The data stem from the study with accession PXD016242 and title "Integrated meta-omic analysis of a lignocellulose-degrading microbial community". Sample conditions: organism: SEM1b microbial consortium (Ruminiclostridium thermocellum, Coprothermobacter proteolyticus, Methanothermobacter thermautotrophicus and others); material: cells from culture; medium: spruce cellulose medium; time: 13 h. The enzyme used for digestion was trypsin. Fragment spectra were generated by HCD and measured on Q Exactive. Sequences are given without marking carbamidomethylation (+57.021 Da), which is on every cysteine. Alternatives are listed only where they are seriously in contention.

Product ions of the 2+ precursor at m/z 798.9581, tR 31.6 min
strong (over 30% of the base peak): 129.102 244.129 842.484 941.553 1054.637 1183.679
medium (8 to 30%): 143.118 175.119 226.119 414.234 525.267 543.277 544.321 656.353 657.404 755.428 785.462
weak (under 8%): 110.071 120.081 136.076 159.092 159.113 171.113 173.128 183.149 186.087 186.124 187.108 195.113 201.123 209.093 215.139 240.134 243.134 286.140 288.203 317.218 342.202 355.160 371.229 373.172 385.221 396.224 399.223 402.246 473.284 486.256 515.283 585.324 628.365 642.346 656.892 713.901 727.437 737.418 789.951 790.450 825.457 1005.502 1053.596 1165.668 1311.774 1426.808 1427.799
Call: unknown